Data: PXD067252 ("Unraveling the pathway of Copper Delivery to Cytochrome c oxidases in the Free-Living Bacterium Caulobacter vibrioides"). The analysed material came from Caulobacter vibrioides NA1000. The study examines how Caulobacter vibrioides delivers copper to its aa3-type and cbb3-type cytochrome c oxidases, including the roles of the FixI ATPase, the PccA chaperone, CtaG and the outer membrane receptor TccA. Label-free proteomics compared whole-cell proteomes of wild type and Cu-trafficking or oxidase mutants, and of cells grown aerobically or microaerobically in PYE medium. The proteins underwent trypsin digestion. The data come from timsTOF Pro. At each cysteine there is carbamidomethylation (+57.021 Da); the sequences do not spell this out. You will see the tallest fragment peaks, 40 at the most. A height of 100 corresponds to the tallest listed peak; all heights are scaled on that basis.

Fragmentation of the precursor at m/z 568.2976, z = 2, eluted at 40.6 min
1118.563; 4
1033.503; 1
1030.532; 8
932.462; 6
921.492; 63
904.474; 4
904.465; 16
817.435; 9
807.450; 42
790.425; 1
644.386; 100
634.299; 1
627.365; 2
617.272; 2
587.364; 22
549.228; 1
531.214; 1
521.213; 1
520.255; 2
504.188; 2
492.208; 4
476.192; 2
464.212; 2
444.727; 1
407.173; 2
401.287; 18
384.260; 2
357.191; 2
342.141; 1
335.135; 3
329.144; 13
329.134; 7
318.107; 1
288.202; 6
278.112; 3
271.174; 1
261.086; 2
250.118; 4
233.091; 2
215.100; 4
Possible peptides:
* DVNYGWLIR, 99%
Mods: none; Formula: C53H78N14O14; Theoretical neutral mass: 1134.5822 Da; Precursor error: -1.4 ppm; Matched intensity: 85%; Bonds covered: 6 of 8; Protein match: Cytochrome b (CCNA_00506, A0A0H3C607); Location: 85-93; Precursor neutral mass: 1134.581 Da; Residues the ladder does not order: D1-V2, I8-R9
Peak labels: 288.202 y2, 401.287 y3, 587.364 y4, 644.386 y5, 807.450 y6, 921.492 y7, 215.100 b2, 329.144 b3, 492.208 b4, 549.228 b5, 271.174 y2-NH3, 384.260 y3-NH3, 627.365 y5-NH3, 790.425 y6-NH3, 904.465 y7-NH3, 531.214 b5-H2O, 464.212 a4, 250.118 int NY-CO, 278.112 int NY, 335.135 int NYG, 357.191 int GWL, 407.173 int YGW, 520.255 int YGWL, 521.213 int NYGW